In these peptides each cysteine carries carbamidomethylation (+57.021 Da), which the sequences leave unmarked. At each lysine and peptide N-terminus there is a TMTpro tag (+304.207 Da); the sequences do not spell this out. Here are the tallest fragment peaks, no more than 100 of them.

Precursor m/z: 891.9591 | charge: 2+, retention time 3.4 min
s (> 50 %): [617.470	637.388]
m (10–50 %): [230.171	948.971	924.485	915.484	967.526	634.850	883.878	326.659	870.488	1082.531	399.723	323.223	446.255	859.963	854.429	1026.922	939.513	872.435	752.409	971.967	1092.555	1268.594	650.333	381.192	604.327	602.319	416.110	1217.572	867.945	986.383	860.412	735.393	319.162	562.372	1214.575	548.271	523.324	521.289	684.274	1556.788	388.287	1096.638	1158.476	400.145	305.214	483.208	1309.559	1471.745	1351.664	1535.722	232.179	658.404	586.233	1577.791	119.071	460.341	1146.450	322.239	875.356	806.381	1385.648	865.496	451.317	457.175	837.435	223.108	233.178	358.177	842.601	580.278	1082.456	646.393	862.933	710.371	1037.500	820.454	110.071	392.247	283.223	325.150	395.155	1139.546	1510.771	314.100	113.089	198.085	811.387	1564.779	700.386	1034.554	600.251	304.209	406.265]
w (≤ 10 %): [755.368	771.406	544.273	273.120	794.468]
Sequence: SEM(+15.99)SYIDGEK
Confidence: 90%
PTMs: oxidation on M3
Elemental formula: C64[13C]14H125N13[15N]4O27S
Calculated mass: 1781.9003 Da
Mass error: +1.9 ppm
Share of listed intensity explained: 15%
Bonds covered: 7 of 9
Protein match: Sorbin and SH3 domain-containing protein 1 (SORBS1, Q9BX66)
Taxon: Homo sapiens
Observed mass: 1781.904 Da
Residues the ladder does not order: M3-S4, G8-E9
Peak annotations: 305.214 = intact tag | 392.247 = b1 | 451.317 = y1 | 521.289 = b2 | 604.327 = b3-CH4SO | 637.388 = y3 | 735.393 = y4-NH3 | 752.409 = y4 | 755.368 = b4 | 859.963 = p-CH4SO^2 | 865.496 = y5 | 1082.531 = b7-CH4SO | 1268.594 = b9-CH4SO

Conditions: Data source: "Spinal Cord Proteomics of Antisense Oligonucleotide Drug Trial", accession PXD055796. In terms of species, the sample is from Homo sapiens. The digestion used trypsin. These are HCD spectra acquired on Orbitrap Astral.